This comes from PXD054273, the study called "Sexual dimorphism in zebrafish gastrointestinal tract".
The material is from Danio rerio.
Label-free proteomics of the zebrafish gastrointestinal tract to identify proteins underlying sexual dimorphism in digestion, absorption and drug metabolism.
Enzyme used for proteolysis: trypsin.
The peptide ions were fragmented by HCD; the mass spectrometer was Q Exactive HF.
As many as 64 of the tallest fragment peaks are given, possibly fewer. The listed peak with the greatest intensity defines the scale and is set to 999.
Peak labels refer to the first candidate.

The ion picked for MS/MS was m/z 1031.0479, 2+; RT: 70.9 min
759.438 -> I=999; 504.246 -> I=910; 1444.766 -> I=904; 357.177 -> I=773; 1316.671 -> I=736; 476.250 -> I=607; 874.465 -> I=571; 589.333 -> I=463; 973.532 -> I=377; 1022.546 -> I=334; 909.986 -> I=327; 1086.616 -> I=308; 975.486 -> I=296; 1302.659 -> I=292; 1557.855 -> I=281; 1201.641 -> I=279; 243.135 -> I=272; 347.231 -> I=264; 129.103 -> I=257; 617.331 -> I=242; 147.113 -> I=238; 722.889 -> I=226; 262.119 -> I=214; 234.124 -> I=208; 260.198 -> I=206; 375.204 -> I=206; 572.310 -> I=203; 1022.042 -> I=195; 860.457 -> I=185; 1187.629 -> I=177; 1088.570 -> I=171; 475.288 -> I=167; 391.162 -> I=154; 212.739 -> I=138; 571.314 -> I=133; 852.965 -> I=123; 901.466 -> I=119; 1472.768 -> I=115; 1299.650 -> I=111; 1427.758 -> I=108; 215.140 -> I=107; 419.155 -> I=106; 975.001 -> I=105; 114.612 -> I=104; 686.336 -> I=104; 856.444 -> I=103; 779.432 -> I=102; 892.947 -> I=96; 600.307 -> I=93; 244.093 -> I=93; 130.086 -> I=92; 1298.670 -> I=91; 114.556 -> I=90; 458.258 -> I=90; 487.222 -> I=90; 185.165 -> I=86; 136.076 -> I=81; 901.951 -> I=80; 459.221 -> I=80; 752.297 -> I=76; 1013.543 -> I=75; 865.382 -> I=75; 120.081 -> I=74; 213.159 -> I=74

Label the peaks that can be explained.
[(120.081, "F immonium"), (129.103, "y1-H2O"), (130.086, "y1-NH3"), (147.113, "y1"), (185.165, "internal-LV-CO"), (213.159, "internal-LV"), (215.140, "a2"), (234.124, "internal-NF-CO"), (243.135, "b2"), (244.093, "internal-EN"), (260.198, "y2"), (262.119, "internal-NF"), (347.231, "y3"), (357.177, "b3"), (375.204, "internal-NFI"), (391.162, "internal-ENF"), (458.258, "y4-NH3"), (475.288, "y4"), (476.250, "a4"), (487.222, "b4-NH3"), (504.246, "b4"), (572.310, "y5-NH3"), (589.333, "y5"), (600.307, "b5-NH3"), (617.331, "b5"), (722.889, "y13++"), (759.438, "y7"), (779.432, "y14++"), (852.965, "y15++"), (860.457, "b7"), (874.465, "y8"), (892.947, "b16-NH3++"), (909.986, "y16++"), (973.532, "y9"), (975.486, "b8"), (1022.042, "precursor-H2O++"), (1022.546, "precursor-NH3++"), (1086.616, "y10"), (1088.570, "b9"), (1187.629, "b10"), (1201.641, "y11"), (1298.670, "y12-H2O"), (1299.650, "y12-NH3"), (1302.659, "b11"), (1316.671, "y12"), (1444.766, "y13"), (1472.768, "b13"), (1557.855, "y14")]

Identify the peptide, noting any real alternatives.
IENFIKDDLVDGLNQSIK - almost certain, 99%

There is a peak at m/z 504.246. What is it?
Assignment for m/z 504.246: b4, i.e. the first 4 residues (IENF), charge 1+.

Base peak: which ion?
The peak at m/z 759.438 is assigned to y7, which represents the last 7 residues (GLNQSIK), charge 1+.

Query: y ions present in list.
y1, y2, y3, y4, y5, y7, y8, y9, y10, y11, y12, y13, y14, y15 and y16.